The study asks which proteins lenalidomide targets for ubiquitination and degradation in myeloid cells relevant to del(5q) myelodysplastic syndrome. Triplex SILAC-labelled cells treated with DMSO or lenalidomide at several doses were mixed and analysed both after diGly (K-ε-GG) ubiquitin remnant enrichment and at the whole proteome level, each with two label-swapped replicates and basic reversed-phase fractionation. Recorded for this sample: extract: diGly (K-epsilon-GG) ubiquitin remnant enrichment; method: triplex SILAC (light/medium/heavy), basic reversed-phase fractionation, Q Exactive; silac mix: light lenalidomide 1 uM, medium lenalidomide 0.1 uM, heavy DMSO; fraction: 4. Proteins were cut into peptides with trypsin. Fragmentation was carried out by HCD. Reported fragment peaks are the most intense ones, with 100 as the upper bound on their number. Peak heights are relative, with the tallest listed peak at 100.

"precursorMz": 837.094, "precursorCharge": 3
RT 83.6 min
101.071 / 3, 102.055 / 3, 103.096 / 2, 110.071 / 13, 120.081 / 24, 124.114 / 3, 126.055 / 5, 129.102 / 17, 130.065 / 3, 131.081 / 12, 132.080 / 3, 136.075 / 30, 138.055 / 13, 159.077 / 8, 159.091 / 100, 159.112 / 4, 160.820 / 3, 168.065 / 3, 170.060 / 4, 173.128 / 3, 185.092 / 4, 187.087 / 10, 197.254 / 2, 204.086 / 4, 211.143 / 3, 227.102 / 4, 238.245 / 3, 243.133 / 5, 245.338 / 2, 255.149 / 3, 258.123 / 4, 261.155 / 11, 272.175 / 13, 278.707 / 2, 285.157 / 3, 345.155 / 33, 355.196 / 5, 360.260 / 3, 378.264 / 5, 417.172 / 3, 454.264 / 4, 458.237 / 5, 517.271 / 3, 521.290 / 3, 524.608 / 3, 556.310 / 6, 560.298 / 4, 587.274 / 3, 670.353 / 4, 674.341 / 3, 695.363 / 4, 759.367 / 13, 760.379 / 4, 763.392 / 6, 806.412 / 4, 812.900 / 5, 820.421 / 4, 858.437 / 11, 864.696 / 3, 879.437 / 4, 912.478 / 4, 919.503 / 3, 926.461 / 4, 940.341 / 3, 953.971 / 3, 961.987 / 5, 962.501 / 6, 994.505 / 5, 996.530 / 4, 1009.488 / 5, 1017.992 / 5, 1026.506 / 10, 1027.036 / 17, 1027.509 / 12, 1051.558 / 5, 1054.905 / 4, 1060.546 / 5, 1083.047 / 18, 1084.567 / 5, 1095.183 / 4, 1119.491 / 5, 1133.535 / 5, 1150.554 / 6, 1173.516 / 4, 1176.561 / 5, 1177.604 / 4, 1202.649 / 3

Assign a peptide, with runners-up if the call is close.
SAWLEAQVHQLLQM(ox)VNQQQNK
Probability correct: 99%

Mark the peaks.
imm. Q = 101.071; imm. E = 102.055; imm. H = 110.071; y1-H2O = 129.102; y2 2+ = 131.081; b2 = 159.077; imm. W = 159.091; int. LE = 243.133; int. AW = 258.123; y2 = 261.155; b3 = 345.155; b4 = 458.237; y4 = 517.271; b5 = 587.274; y6 = 759.367; y13 2+ = 812.900; y7 = 858.437; y15 2+ = 926.461; y16 2+ = 961.987; y17-CH4SO 2+ = 994.505; y17-NH3 2+ = 1017.992; y17 2+ = 1026.506; y18 2+ = 1083.047; y9 = 1133.535; b10 = 1150.554

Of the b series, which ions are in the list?
b2, b3, b4, b5 and b10.

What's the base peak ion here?
The peak at m/z 159.091 is imm. W: the immonium ion of tryptophan.